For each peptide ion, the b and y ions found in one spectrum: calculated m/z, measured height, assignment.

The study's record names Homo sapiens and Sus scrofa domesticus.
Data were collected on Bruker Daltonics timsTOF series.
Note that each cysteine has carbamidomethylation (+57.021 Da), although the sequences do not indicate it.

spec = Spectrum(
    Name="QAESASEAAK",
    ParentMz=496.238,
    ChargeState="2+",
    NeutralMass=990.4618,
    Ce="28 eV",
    mass=np.array([289.19,418.23,505.26,576.30,663.33,792.37,863.41]),
    relInt=np.array([401,819,614,344,999,459,614]),
    ion=["y3","y4","y5","y6","y7","y8","y9"]
)

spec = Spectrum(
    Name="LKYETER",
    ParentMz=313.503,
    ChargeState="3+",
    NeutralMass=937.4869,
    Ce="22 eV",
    mass=np.array([304.16,405.21,405.25,413.21,534.25,697.32]),
    relInt=np.array([708,425,408,999,533,400]),
    ion=["y2","y3","b3","y6²⁺","y4","y5"]
)

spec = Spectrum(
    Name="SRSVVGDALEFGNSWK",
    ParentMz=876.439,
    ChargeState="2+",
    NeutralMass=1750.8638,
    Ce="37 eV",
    mass=np.array([333.19,420.22,529.31,534.27,591.29,738.36,772.39,867.40,885.48,980.48,1014.52,1161.59]),
    relInt=np.array([746,674,578,867,759,867,686,999,253,481,505,241]),
    ion=["y2","y3","b5","y4","y5","y6","b8","y7","b9","y8","b10","b11"]
)

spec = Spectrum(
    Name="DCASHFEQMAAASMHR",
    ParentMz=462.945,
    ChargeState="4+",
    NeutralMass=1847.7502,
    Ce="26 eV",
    mass=np.array([276.06,301.15,336.67,434.13,443.22,530.25,553.71,571.19,601.29,672.32,718.26,743.36,787.35,874.40,975.36,1106.40,1248.48]),
    relInt=np.array([565,659,402,465,189,999,446,609,446,521,553,748,270,289,358,383,132]),
    ion=["b2","y5²⁺","y6²⁺","b4","y3","y4","b9²⁺","b5","y5","y6","b6","y7","y14²⁺","y8","b8","b9","b11"]
)

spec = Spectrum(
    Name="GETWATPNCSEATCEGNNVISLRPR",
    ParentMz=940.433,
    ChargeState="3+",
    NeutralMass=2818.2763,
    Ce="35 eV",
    mass=np.array([288.12,314.70,545.24,646.28,758.39,981.96,1087.51,1138.03,1173.55,1266.59]),
    relInt=np.array([97,988,730,752,999,559,763,634,806,473]),
    ion=["b3","y5²⁺","b5","b6","y13²⁺","y17²⁺","y19²⁺","y20²⁺","y21²⁺","y22²⁺"]
)

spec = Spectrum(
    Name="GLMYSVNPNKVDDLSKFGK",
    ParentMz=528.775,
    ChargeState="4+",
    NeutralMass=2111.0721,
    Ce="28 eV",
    mass=np.array([340.21,351.20,479.30,552.25,566.33,625.84,674.37,679.41,731.39,780.92,794.44,824.44,905.97,909.47,1008.54,1136.63,1560.84,1633.79]),
    relInt=np.array([706,807,676,838,656,757,969,646,807,454,91,818,555,999,706,232,91,91]),
    ion=["y6²⁺","y3","y4","b5","y5","y11²⁺","y12²⁺","y6","y13²⁺","y14²⁺","y7","y15²⁺","y16²⁺","y8","y9","y10","y14","b15"]
)